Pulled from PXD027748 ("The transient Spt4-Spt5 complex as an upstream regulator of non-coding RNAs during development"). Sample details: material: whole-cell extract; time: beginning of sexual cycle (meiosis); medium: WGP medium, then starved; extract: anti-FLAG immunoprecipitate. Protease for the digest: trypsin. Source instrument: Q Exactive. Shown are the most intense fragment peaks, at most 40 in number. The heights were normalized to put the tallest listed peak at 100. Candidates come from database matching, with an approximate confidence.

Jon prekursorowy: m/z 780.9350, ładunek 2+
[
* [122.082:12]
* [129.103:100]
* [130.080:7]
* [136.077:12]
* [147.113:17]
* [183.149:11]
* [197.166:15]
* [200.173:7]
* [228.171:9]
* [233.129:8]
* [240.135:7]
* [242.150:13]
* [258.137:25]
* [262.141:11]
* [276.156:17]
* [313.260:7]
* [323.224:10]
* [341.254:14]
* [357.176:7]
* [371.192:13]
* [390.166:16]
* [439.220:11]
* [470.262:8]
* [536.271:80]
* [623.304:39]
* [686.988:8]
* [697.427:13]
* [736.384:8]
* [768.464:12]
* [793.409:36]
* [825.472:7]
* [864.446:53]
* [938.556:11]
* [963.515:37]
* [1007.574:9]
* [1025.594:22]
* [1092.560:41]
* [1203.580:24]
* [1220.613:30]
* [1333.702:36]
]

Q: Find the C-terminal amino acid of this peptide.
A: It is lysine (K).

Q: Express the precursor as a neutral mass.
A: That works out to 1559.855 Da: (m/z − 1.00728) × 2.

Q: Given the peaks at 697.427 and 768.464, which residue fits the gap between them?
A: The residue matching the gap of 71.037 is alanine (A), residue mass 71.037.

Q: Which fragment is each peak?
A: 147.113 [y1], 276.156 [y2], 439.220 [y3], 536.271 [y4], 623.304 [y5], 736.384 [y6], 793.409 [y7], 864.446 [y8], 963.515 [y9], 1092.560 [y10], 1220.613 [y11], 1333.702 [y12], 228.171 [b2], 341.254 [b3], 697.427 [b6], 768.464 [b7], 938.556 [b9], 1025.594 [b10], 129.103 [y1-18], 1203.580 [y11-17], 200.173 [a2], 313.260 [a3], 242.150 [IQ internal], 357.176 [QEV internal], 371.192 [IQE internal], 390.166 [PYE internal], 470.262 [VIQE internal], 136.077 [imm. Y]

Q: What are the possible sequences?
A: KVIQEVAGLSPYEK (near certain)

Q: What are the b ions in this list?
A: b2, b3, b6, b7, b9 and b10.

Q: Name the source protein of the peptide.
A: 60S ribosomal protein L36 (GSPATT00009445001, A0CQN0), residues 44 to 57; it is shared, with other genes numbering 1.

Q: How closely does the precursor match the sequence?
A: The calculated m/z comes out at 780.9352, for an error of -0.3 ppm.

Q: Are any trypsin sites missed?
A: The missed-cleavage count is 1, with no cut after K1.